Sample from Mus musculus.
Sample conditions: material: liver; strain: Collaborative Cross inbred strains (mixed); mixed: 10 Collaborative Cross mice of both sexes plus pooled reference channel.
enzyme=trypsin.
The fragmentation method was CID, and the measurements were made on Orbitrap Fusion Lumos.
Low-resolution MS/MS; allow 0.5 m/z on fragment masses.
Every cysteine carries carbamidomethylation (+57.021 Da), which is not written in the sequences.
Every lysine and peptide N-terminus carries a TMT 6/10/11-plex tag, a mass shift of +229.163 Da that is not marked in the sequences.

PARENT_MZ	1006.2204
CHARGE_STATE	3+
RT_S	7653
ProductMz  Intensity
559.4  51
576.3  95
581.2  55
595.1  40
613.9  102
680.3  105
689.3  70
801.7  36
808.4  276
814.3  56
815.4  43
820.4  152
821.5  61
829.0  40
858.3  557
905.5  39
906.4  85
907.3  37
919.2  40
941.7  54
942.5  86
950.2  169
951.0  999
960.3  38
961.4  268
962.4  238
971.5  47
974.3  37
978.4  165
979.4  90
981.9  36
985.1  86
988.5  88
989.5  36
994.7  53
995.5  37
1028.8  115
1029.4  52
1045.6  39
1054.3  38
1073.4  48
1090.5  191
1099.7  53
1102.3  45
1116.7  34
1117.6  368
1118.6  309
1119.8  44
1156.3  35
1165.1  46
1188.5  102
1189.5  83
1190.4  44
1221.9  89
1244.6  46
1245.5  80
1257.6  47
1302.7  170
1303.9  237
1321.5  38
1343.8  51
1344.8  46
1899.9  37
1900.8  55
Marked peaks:
| m/z | ion |
|---|---|
| 576.3 | y3 +AEK |
| 689.3 | y4 +I |
| 820.4 | y5 +M |
| 1117.6 | y8 +PTV |
| 1188.5 | y9 +A |
| 595.1 | y9^2+ |
| 1302.7 | y10 +N |
| 1028.8 | y18^2+ |
| 1102.3 | y19^2+ +M[Oxidation] |
| 814.3 | b6 |
| 961.4 | b7 +M[Oxidation] |
| 1244.6 | b10 +PSV |
| 1343.8 | b11 +V |
| 858.3 | b15^2+ |
| 1899.9 | b17 +NA |
| 951.0 | b17^2+ |
| 906.4 | b16-H2O^2+ or b16-NH3^2+ |
| 1090.5 | b20-H2O^2+ or b20-NH3^2+ |
| 821.5 | y5 isotope |
| 1118.6 | y8 isotope |
| 1189.5 | y9 isotope |
Potential peptides:
  VVDASIM[Oxidation]PSVVSGNLNAPTVMIAEK (99%)
Modified residues: oxidation on M7 | Monoisotopic mass: 3015.6390 Da | Matched intensity: 56% | Bonds covered: 10 of 24 | From protein: Choline dehydrogenase, mitochondrial (Chdh, Q8BJ64) | Position in protein: 544-568 | Species: Mus musculus | Order taken from the database: V1-I6, P8-V10, S12-L15, P18-V20, A23-K25